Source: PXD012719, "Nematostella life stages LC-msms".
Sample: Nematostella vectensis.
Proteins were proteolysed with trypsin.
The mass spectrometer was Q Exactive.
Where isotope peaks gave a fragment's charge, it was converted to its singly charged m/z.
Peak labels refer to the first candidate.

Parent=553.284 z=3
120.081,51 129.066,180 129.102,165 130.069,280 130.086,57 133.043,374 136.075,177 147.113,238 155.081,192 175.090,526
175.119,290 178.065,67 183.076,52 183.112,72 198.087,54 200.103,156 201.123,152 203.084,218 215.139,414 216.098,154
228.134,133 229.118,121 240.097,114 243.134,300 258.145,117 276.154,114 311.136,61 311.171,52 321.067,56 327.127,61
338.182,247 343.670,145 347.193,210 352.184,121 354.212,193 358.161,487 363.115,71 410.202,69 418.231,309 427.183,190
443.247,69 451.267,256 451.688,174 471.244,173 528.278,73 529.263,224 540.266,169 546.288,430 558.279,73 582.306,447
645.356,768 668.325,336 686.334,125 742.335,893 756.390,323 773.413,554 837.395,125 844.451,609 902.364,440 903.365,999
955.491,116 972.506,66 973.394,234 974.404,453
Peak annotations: 147.113 y1 +K | 276.154 y2 +E | 347.193 y3 +A | 418.231 y4 +A | 546.288 y5 +Q | 645.356 y6 +V | 773.413 y7 +Q | 844.451 y8 +A | 972.506 y9 +Q | 243.134 b2 +IE | 358.161 b3 +D | 471.244 b4 +L | 558.279 b5 +S | 686.334 b6 +Q | 129.102 y1-18 | 130.086 y1-17 | 258.145 y2-18 | 130.069 y2-17(2+) | 528.278 y5-18 | 529.263 y5-17 | 756.390 y7-17 | 955.491 y9-17 | 540.266 b5-18 | 668.325 b6-18 | 215.139 a2 | 443.247 a4 | 183.112 int. LS-18 | 198.087 int. SQ-18 | 200.103 int. QA | 201.123 int. LS | 216.098 int. SQ | 228.134 int. QV | 229.118 int. DL
What it could be:
1. IEDLSQQAQVQAAEK (almost certain)
Formula: C69H116N20O27 | Calculated mass: 1656.8319 Da | Intensity explained: 50% | Protein match: NAC-A/B domain-containing protein (NEMVEDRAFT_v1g240229, A7RRQ8) | Residues whose order the peaks leave open: I1-E2